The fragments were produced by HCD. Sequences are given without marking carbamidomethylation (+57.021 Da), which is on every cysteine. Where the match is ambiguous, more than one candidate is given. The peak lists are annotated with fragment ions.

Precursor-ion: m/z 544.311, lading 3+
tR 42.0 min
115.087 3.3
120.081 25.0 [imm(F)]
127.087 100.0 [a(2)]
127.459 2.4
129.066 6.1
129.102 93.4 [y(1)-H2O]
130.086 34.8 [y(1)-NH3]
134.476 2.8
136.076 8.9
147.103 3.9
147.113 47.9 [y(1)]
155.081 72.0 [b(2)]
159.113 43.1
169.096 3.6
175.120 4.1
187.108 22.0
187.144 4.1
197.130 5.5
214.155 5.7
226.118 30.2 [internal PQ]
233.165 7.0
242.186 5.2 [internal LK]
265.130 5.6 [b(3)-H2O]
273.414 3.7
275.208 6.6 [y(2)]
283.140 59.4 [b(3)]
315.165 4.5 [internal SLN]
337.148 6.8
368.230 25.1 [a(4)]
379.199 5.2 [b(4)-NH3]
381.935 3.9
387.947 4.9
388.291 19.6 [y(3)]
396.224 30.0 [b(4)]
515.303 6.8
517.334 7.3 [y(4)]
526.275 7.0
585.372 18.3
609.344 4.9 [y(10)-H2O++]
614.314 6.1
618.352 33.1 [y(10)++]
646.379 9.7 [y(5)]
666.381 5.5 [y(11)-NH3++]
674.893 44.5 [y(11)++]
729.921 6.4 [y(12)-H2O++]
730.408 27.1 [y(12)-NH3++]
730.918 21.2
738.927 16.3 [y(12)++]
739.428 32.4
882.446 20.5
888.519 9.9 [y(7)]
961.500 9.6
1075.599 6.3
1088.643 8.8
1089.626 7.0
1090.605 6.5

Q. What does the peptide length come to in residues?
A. It has 14 residues.

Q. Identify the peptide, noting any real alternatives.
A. {"GPQLFSLNKEELKK": "secure, 99%"}

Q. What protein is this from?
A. Epidermal growth factor receptor kinase substrate 8-like protein 2 (EPS8L2, Q9H6S3), residues 655 to 668.

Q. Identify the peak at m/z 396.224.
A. The ion b(4) gives the peak at m/z 396.224; it corresponds to the first 4 residues (GPQL), charge 1+.

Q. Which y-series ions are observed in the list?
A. y1, y2, y3, y4, y5, y7, y10, y11 and y12.

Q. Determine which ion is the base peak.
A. m/z 127.087 is identified as a(2), representing the first 2 residues (GP), charge 1+, minus CO.